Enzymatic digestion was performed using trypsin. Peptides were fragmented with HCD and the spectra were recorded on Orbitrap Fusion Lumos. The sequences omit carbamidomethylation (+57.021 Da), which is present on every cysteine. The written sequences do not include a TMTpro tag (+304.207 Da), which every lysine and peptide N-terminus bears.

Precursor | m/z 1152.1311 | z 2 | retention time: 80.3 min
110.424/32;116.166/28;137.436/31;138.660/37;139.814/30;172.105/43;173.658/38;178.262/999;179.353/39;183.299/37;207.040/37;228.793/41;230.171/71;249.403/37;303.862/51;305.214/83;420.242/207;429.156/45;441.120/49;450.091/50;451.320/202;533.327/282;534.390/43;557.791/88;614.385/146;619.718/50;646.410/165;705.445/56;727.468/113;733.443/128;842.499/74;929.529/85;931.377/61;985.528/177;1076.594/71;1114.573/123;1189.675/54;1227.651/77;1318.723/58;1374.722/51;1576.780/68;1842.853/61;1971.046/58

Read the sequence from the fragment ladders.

From precursor m/z 1152.1311 and charge 2+, the neutral mass comes to 2302.248 Da.

y series, C-terminal residue first, counted from water plus a proton (19.018):
y1 451.320: +432.302 = K(+304.21)
y2 614.385: +163.065 = Y
y3 727.468: +113.083 = L/I
y4 842.499: +115.031 = D
y5 929.529: +87.030 = S
y6 1076.594: +147.065 = F
y7 1189.675: +113.081 = L/I
y8 1318.723: +129.048 = E
What remains between the final y ion and the whole peptide (MH+)? 984.53 = a gap of unknown composition

With a proton (1.007) as the starting point, the b ladder from the N-terminus reads:
b1 420.242: +419.235 = D with the terminal +304.21
b2 533.327: +113.085 = L/I
b3 646.410: +113.083 = L/I
b4 733.443: +87.033 = S
b6 985.528: +252.085 = possibly D + H
b7 1114.573: +129.045 = E
b8 1227.651: +113.078 = L/I
b9 1374.722: +147.071 = F
b11 1576.780: +202.058 = possibly A + M, or D + S
How far from the last b ion to MH+ minus water? 708.46 = a gap of unknown composition

The steps fix DLLS{252.085}ELFSDLYK, where a mass stands for residues that they leave open. L = Leu or Ile.

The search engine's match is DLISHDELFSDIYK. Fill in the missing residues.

- HD: calculated 252.086, observed 252.085
Whole peptide: calculated 2302.234 Da, measured 2302.248.

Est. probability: 99%
Ion assignments: 451.320 y1; 614.385 y2; 727.468 y3; 842.499 y4; 929.529 y5; 1076.594 y6; 1189.675 y7; 1318.723 y8; 420.242 b1; 533.327 b2; 646.410 b3; 733.443 b4; 985.528 b6; 1114.573 b7; 557.791 b7++; 1227.651 b8; 1374.722 b9; 1576.780 b11; 705.445 a4; 305.214 whole tag